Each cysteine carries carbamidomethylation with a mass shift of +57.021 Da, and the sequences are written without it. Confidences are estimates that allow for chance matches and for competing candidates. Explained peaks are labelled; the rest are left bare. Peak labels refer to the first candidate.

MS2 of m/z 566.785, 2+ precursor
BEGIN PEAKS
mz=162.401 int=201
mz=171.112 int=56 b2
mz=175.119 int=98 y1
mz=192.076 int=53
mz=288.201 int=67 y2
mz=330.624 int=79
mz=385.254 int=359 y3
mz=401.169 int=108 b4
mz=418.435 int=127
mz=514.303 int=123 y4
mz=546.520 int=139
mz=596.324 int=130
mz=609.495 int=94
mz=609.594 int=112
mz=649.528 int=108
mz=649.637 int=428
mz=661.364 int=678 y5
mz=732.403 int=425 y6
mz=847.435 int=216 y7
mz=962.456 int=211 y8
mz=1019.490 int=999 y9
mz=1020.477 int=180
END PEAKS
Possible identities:
1. IGDDAFEPLR	99%
Theoretical neutral mass: 1131.5560 Da | Explained intensity: 67% | Cleavages seen: 9 of 9 | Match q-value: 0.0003 | Protein match: Elongin-B (LOC113047051, A0A6P6JW26) | Position in protein: 81-90 | Neutral mass: 1131.555 Da

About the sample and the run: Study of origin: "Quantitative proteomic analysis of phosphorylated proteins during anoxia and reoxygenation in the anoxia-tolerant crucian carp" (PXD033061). Organism(s): Carassius carassius. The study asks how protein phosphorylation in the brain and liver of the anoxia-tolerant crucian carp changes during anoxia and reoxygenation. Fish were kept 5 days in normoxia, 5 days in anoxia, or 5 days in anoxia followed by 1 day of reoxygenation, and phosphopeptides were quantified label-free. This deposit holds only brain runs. Conditions of this sample: material: brain; extract: phosphopeptides (TiO2 enrichment). The proteins underwent trypsin digestion. Instrument for these spectra: Q Exactive.